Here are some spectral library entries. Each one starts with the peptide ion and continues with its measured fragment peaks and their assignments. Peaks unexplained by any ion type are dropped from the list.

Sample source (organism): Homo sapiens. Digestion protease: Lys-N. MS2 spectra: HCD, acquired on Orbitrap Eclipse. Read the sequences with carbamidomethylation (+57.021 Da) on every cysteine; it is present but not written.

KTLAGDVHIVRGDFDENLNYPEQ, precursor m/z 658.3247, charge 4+
120.081 18 imm. F
129.066 6 y1-H2O
130.049 31 y1-NH3
136.075 100 imm. Y
147.076 49 y1
199.106 24 internal PE-CO
227.102 35 internal PE
230.150 5 b2
258.109 22 y2-H2O
276.118 6 y2
355.162 15 y3-H2O
356.146 5 y3-NH3
373.170 59 y3
536.235 7 y4
542.279 8 b15+++
585.297 17 b16+++
586.312 9 b6
623.314 34 b17+++
681.875 8 b13++
812.929 15 b15++
813.424 17 b15++ isotope
877.439 34 b16++
925.961 12 b17-NH3++
934.468 99 b17++
982.503 6 b18-NH3++
991.004 24 b18++
1039.037 9 b19-H2O++
1039.524 12 b19-NH3++
1048.037 41 b19++
Match probability: 0.99

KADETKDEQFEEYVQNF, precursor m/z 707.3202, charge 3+
120.081 100 imm. F
136.075 55 imm. Y
166.086 37 y1
228.134 6 internal VQ
243.107 10 internal QN
249.125 7 internal FE-CO
263.103 26 y2-NH3
277.119 10 internal FE
280.129 32 y2
293.114 7 internal EY
406.163 11 internal FEE
408.187 8 y3
545.253 8 b5
596.772 7 b10++
652.790 20 b11-NH3++
661.292 10 b11++
716.822 9 b12-H2O++
717.317 15 b12-NH3++
725.821 35 b12++
798.846 16 b13-NH3++
807.350 17 b13++
856.901 9 b14++
917.427 6 b8
1028.460 7 b9-NH3
1045.485 9 b9
1192.546 7 b10
1321.577 7 b11
Match probability: 0.99